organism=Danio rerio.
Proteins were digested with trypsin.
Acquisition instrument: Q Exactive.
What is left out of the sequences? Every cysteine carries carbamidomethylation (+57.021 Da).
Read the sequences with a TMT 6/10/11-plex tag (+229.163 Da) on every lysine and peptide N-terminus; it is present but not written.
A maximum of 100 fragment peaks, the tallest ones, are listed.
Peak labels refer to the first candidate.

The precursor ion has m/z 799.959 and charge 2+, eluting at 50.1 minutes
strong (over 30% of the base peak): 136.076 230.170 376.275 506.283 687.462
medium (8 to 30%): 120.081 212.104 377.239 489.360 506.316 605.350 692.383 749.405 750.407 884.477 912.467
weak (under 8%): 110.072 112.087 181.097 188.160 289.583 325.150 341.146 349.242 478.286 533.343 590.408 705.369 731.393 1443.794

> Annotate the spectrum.
120.081 imm. F, 136.076 imm. Y, 230.170 intact tag, 349.242 a1, 376.275 y1, 377.239 b1, 478.286 a2, 489.360 y2, 506.283 b2, 590.408 y3, 605.350 b3, 687.462 y4, 692.383 b4, 731.393 b5-H2O, 749.405 b5, 884.477 a6, 912.467 b6

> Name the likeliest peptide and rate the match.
{"FEVSGYPTIK": "99%"}

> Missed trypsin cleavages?
No, none.

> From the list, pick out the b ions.
b1, b2, b3, b4, b5 and b6.

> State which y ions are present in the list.
y1, y2, y3 and y4.

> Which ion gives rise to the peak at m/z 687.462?
The m/z 687.462 peak is y4, meaning the last 4 residues (PTIK), charge 1+.